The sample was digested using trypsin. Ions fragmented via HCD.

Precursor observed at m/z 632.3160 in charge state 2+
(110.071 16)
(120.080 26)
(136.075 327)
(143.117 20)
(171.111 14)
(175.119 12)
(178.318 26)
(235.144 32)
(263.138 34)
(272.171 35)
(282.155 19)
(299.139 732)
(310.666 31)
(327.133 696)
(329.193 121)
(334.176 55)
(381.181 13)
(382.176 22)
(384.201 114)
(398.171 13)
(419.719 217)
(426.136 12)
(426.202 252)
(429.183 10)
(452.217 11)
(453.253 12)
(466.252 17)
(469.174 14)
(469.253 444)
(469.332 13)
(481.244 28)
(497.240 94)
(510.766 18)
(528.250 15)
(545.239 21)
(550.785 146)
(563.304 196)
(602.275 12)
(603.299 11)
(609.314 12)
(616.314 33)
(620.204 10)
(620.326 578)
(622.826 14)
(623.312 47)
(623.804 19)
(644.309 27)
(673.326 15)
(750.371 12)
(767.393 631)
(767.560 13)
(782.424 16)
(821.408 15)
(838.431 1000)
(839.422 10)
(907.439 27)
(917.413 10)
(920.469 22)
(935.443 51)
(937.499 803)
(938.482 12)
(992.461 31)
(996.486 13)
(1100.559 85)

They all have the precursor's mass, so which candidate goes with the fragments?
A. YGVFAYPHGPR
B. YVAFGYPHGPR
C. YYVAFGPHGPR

C
Tally of matched b and y ions: 10 for A, 13 for B and 22 for C.

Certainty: 0.99
Labelled peaks: imm(H) 110.071, imm(F) 120.080, imm(Y) 136.075, int(VA-CO) 143.117, int(VA) 171.111, y_1 175.119, int(YV-CO) 235.144, int(YV) 263.138, y_2 272.171, y_5(2+) 282.155, a_2 299.139, y_6(2+) 310.666, b_2 327.133, y_3 329.193, int(YVA) 334.176, y_7(2+) 384.201, y_8(2+) 419.719, b_3 426.202, y_4 466.252, y_9(2+) 469.253, int(YVAF) 481.244, b_4 497.240, y_10(2+) 550.785, y_5 563.304, y_6-NH3 603.299, a_5 616.314, y_6 620.326, p-H2O(2+) 623.312, p-NH3(2+) 623.804, b_5 644.309, y_7-NH3 750.371, y_7 767.393, y_8-NH3 821.408, y_8 838.431, a_8 907.439, y_9-NH3 920.469, b_8 935.443, y_9 937.499, b_9 992.461, y_10 1100.559